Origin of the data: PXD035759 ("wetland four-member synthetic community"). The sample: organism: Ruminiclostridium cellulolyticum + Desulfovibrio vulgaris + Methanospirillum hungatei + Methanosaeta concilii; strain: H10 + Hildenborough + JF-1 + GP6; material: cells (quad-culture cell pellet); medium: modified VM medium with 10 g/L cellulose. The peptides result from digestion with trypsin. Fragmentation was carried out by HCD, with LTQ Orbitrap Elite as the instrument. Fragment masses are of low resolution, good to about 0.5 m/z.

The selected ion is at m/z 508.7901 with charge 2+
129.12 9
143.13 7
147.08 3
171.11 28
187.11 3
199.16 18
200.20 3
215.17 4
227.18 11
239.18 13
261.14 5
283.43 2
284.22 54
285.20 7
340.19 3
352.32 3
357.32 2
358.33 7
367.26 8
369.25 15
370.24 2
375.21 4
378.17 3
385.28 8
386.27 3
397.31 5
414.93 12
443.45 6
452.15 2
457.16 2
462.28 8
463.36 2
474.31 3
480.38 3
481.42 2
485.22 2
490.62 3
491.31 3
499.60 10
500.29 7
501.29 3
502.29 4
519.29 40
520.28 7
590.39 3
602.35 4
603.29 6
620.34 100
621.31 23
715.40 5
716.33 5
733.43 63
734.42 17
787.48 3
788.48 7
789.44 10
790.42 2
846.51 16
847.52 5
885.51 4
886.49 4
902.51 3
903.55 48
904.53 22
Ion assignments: 129.12 is y1-H2O; 143.13 is a2; 147.08 is y1; 171.11 is b2; 261.14 is y2; 284.22 is b3; 357.32 is y3-H2O; 367.26 is y7++; 369.25 is a4; 375.21 is y3; 397.31 is b4; 414.93 is y8-H2O++; 462.28 is y4; 463.36 is y4 isotope; 480.38 is b5-H2O; 499.60 is precursor-H2O++; 502.29 is y5-NH3; 519.29 is y5; 520.28 is y5 isotope; 602.35 is y6-H2O; 603.29 is y6-NH3; 620.34 is y6; 621.31 is y6 isotope; 715.40 is y7-H2O; 733.43 is y7; 734.42 is y7 isotope; 846.51 is y8; 847.52 is y8 isotope; 885.51 is y9-H2O; 903.55 is y9; 904.53 is y9 isotope
Assignment: IGLLTGSNNK
Estimated confidence: 99%
Close rivals: nothing close
Modified residues: none
Formula: C43H77N13O15
Monoisotopic mass: 1015.5662 Da
Error: -0.6 ppm
Bonds covered: 9 of 9